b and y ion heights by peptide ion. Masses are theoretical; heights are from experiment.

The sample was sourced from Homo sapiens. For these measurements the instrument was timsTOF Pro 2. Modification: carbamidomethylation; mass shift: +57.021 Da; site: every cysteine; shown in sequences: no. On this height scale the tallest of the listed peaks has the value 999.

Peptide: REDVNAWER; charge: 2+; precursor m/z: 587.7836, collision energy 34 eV
```text
pk 286.151 491 = b(2)
pk 401.178 377 = b(3)
pk 561.278 500 = y(4)
pk 614.289 459 = b(5)
pk 685.326 712 = b(6)
pk 774.389 999 = y(6)
pk 871.406 679 = b(7)
pk 889.416 524 = y(7)
pk 1000.448 491 = b(8)
pk 1018.459 524 = y(8)
```

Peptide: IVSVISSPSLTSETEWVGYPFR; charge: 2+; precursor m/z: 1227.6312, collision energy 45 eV
```text
pk 300.192 557 = b(3)
pk 399.260 404 = b(4)
pk 419.240 999 = y(3)
pk 512.344 442 = b(5)
pk 582.303 412 = y(4)
pk 599.376 76 = b(6)
pk 639.325 183 = y(5)
pk 686.408 564 = b(7)
pk 738.393 153 = y(6)
pk 924.473 313 = y(7)
pk 1084.625 633 = b(11)
pk 1171.657 351 = b(12)
pk 1283.605 198 = y(10)
pk 1370.638 84 = y(11)
pk 1471.685 305 = y(12)
```

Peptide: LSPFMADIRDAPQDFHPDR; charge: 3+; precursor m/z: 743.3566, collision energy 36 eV
```text
pk 336.167 999 = y(5)^2
pk 387.199 613 = y(3)
pk 445.245 500 = b(4)
pk 506.236 636 = y(8)^2
pk 524.258 651 = y(4)
pk 599.268 333 = y(10)^2
pk 647.322 295 = b(6)
pk 671.326 643 = y(5)
pk 677.318 779 = y(11)^2
pk 733.860 900 = y(12)^2
pk 779.372 401 = b(14)^2
pk 786.353 568 = y(6)
pk 791.374 379 = y(13)^2
pk 826.892 288 = y(14)^2
pk 892.413 659 = y(15)^2
pk 965.947 560 = y(16)^2
pk 1011.464 242 = y(8)
pk 1014.473 885 = y(17)^2
pk 1057.989 560 = y(18)^2
pk 1082.501 288 = y(9)
pk 1197.528 409 = y(10)
```

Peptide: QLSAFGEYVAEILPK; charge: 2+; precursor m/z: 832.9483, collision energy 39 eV
```text
pk 242.150 394 = b(2)
pk 244.166 394 = y(2)
pk 329.182 999 = b(3)
pk 357.250 310 = y(3)
pk 400.219 166 = b(4)
pk 470.334 605 = y(4)
pk 547.287 643 = b(5)
pk 599.376 394 = y(5)
pk 670.413 538 = y(6)
pk 769.482 182 = y(7)
pk 896.415 340 = b(8)
pk 932.545 310 = y(8)
pk 995.483 257 = b(9)
pk 1061.588 348 = y(9)
pk 1118.609 394 = y(10)
pk 1195.563 91 = b(11)
pk 1265.678 340 = y(11)
pk 1336.715 325 = y(12)
pk 1421.731 242 = b(13)
pk 1423.747 212 = y(13)
```